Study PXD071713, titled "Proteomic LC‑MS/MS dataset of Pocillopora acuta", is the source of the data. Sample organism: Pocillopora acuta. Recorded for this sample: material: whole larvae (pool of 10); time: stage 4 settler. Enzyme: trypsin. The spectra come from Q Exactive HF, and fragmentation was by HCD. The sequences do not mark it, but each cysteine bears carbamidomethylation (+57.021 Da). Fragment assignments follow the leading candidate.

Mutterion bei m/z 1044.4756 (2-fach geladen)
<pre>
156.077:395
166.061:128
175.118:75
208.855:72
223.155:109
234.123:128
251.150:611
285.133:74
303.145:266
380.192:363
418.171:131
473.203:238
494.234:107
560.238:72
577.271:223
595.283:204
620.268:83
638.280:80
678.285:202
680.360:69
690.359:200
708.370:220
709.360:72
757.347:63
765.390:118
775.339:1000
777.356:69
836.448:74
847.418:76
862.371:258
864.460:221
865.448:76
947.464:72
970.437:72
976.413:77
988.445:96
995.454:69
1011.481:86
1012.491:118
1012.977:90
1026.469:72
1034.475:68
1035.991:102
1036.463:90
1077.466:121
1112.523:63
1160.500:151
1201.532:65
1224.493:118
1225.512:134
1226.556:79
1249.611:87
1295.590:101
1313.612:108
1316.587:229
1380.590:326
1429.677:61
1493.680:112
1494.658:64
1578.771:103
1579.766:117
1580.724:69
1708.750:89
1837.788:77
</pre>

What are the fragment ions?
y1 +H	156.077
y2 +F	303.145
y3 +D	418.171
y5 +PY	678.285
y6 +P	775.339
y7 +S	862.371
y8 +N	976.413
y9 +T	1077.466
y10 +M[Oxidation]	1224.493
y12 +GV	1380.590
y13 +I	1493.680
y15 +NT	1708.750
y16 +E	1837.788
b2 +LH	251.150
b3 +E	380.192
b4 +N	494.234
b5 +T	595.283
b6 +I	708.370
b7 +G	765.390
b8 +V	864.460
b9 +M[Oxidation]	1011.481
b10 +T	1112.523
b12 +NS	1313.612
y2-H2O	285.133
y10-CH4SO	1160.500
y12-CH4SO	1316.587
y13-CH4SO	1429.677
b5-H2O	577.271
b6-H2O	690.359
b8-NH3	847.418
b12-CH4SO	1249.611
b12-H2O	1295.590
a2	223.155
internal PPYD	473.203
internal PPYDF	620.268

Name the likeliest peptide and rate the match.
LHENTIGVM[Oxidation]TNSPPYDFH [very strong]

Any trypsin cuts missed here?
Zero missed sites.

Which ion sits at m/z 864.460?
The m/z 864.460 peak is b8, meaning the first 8 residues (LHENTIGV), charge 1+.

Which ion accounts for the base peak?
m/z 775.339 is assigned as y6, that is, the last 6 residues (PPYDFH), charge 1+.